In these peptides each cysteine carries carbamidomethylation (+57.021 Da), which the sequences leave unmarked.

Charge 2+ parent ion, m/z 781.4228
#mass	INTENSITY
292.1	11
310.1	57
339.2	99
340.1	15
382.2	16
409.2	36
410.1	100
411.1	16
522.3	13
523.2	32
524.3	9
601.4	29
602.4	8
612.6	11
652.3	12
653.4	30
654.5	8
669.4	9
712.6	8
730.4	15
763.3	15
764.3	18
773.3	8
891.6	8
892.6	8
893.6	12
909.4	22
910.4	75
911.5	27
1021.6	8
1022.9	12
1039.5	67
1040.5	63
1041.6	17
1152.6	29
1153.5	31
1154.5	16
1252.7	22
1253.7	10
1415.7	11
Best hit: [-17.0265]-QLNALEKEMIVYK 0.99
Modified residues: cyclisation to pyroglutamate on the N-terminus; Theoretical neutral mass: 1560.8222 Da; Share of listed intensity explained: 81%; Bond coverage: 10 of 12; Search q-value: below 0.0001; Source protein: Thiol:disulfide interchange protein DsbC (dsbC, P0AEG7); Organism: Escherichia coli; Precursor neutral mass: 1560.831 Da; Order taken from the database: Q1-L2, K7-E8
Fragment assignments: 410.1 = b4, 339.2 = b3, 910.4 = y7, 1039.5 = y8, 310.1 = y2, 409.2 = y3, 523.2 = b5, 1153.5 = b10, 653.4 = y5, 1152.6 = y9, 911.5 = y7 iso1, 909.4 = b8, 1252.7 = b11, 764.3 = y6-H2O, 411.1 = b4 iso1, 382.2 = a4, 1154.5 = b10 iso1, 763.3 = b7-NH3, 522.3 = y4, 652.3 = b6, 292.1 = y2-H2O, 1415.7 = b12, 612.6 = y10++, 1253.7 = b11 iso1, 669.4 = y11++, 524.3 = b5 iso1, 654.5 = y5 iso1, 891.6 = b8-H2O, 1021.6 = y8-H2O

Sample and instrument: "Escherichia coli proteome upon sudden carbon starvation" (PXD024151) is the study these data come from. The material is from Escherichia coli. Conditions of this sample: material: cells. Protease used: trypsin. Instrument used: LTQ Orbitrap Elite. Fragmentation used: CID. Fragment m/z values are accurate only to about 0.5.